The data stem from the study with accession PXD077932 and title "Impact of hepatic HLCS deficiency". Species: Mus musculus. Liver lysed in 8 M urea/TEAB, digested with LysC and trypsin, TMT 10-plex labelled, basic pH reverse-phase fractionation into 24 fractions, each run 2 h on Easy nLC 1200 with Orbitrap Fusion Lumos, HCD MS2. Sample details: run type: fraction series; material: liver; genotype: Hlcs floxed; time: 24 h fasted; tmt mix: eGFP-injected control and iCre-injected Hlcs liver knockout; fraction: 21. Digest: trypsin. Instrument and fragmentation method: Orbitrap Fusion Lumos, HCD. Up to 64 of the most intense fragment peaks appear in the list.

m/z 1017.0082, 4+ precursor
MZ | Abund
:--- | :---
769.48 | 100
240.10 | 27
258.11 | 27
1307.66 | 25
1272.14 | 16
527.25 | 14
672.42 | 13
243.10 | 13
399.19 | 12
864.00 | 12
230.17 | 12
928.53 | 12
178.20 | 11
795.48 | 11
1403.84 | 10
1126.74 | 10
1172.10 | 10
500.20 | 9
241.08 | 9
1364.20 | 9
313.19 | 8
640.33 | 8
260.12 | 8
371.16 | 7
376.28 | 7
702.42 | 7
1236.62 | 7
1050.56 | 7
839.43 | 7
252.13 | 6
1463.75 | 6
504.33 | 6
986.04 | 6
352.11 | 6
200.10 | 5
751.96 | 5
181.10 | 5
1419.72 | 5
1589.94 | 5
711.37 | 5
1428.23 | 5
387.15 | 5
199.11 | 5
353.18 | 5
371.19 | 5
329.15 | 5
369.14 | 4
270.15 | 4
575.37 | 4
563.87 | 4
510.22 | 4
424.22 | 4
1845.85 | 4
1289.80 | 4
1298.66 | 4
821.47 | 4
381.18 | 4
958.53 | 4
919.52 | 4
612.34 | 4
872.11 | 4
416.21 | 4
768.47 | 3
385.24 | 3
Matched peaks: y1 +K[TMT6plex] = 376.28, y2 +Q = 504.33, y3 +A = 575.37, y4 +P = 672.42, y5 +P = 769.48, y5++ = 385.24, y6 +K[TMT6plex] = 1126.74, y6++ = 563.87, y7 +Y = 1289.80, y8 +N = 1403.84, y8++ = 702.42, y9++ +V = 751.96, y10 +S = 1589.94, y10++ = 795.48, y11++ +H = 864.00, y12++ +E = 928.53, y13++ +D = 986.04, y14++ +E = 1050.56, y16++ +NE = 1172.10, y17++ +E = 1236.62, y18++ +A = 1272.14, y19++ +A = 1307.66, y19+++ = 872.11, y20++ +I = 1364.20, y21++ +Q = 1428.23, y22++ +A = 1463.75, b2 +[Acetyl]-AE = 243.10, b3 +Q = 371.16, b4 +E = 500.20, y12-H2O++ = 919.52, y19-H2O++ = 1298.66, y21-NH3++ = 1419.72, int(PT-H2O) = 181.10, int(PT) = 199.11, int(AQ) = 200.10, int(EQ-H2O) = 240.10, int(PTA-H2O) = 252.13, int(EQ) = 258.11, int(PTA) = 270.15, int(QLA) = 313.19, int(AEQ) = 329.15, int(EQL-H2O) = 353.18, int(EQE-H2O) = 369.14, int(EQL) = 371.19, int(EQE) = 387.15, int(EPTA) = 399.19, int(PTAEQ) = 527.25, int(PTAEQL) = 640.33, intact tag = 230.17
Plausible peptides:
  [Acetyl]-AEQEPTAEQLAQIAAENEEDEHSVNYK[TMT6plex]PPAQK[TMT6plex] | 99%
Precursor mass error: +0.5 ppm
Share of listed intensity explained: 87%
Protein: Rho GDP-dissociation inhibitor 1 (Arhgdia, Q99PT1)